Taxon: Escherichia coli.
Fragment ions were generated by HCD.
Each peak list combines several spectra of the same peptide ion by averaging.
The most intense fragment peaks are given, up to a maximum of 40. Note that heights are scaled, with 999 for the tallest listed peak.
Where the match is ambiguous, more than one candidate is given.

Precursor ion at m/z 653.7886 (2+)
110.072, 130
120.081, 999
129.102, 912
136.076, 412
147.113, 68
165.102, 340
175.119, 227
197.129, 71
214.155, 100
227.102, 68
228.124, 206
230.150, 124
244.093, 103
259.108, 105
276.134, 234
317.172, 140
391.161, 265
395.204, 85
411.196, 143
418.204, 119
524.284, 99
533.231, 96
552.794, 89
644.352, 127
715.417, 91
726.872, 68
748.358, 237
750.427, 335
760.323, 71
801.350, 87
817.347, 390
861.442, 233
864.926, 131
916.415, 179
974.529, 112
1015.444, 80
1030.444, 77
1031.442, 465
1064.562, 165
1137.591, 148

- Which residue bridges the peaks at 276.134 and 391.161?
  With a residue mass of 115.027, aspartate (D) matches the gap of 115.027.

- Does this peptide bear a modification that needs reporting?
  The answer is yes: oxidation on G10.

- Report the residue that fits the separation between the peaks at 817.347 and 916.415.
  The interval measures 99.068 and matches valine (V), residue mass 99.068.

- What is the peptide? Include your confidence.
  {"FQDVGSFDYG(ox)R": 0.99}

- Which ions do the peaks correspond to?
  {"F immonium": 120.081, "Y immonium": 136.076, "y1": 175.119, "int(QD)": 244.093, "b2-17": 259.108, "b2": 276.134, "b3": 391.161, "y3": 411.196, "y6": 760.323, "y7": 817.347, "y8": 916.415, "y9": 1031.442}

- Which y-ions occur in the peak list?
  y1, y3, y6, y7, y8 and y9.

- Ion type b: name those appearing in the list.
  b2 and b3.

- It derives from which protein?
  Outer membrane porin C (ompC, P06996), residues 103 to 113.

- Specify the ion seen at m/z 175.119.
  m/z 175.119 represents y1, namely the last residue (R), charge 1+.